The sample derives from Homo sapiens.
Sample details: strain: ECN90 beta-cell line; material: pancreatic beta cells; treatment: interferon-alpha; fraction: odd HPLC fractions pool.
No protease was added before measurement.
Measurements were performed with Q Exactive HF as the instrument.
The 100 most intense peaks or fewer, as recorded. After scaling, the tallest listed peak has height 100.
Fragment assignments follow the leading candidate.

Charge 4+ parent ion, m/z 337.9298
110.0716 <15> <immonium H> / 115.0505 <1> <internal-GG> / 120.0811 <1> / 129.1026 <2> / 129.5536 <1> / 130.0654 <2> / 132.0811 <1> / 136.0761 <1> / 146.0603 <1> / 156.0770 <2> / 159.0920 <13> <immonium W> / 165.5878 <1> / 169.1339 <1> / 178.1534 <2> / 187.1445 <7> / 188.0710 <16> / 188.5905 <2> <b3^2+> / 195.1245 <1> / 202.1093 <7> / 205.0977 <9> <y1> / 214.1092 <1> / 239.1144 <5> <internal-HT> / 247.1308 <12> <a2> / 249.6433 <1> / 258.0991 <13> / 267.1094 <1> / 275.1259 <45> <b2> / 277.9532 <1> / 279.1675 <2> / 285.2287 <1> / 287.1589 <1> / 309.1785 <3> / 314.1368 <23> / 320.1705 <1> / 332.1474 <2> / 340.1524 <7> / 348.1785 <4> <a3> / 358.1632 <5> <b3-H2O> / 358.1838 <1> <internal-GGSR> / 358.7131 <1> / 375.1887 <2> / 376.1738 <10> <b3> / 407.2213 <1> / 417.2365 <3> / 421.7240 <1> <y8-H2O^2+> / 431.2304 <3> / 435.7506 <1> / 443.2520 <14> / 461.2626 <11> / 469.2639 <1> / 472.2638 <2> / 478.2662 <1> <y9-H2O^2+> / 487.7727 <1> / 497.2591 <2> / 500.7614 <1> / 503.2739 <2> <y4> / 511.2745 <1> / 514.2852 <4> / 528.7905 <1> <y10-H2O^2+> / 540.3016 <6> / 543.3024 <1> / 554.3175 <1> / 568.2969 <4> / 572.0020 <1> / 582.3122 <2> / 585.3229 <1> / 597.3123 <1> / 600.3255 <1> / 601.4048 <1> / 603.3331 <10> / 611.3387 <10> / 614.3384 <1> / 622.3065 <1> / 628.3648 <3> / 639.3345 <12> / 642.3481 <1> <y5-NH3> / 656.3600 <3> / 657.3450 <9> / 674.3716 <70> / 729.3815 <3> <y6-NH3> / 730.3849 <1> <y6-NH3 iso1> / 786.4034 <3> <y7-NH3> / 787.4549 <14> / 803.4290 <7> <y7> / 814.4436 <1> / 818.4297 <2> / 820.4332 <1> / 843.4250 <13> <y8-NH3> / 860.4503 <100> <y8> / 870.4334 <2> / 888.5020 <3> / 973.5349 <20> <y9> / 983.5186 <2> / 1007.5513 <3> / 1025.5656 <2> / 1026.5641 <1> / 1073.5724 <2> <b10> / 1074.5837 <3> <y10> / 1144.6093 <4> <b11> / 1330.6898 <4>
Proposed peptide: HHTIGGSRRAAW
Probability correct: 0.99
Other contenders: none
Mods: none; Calculated monoisotopic mass: 1347.6908 Da; Precursor mass error: -0.6 ppm; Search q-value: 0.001; Species: Homo sapiens; Order taken from the database: G6-R8, R9-A10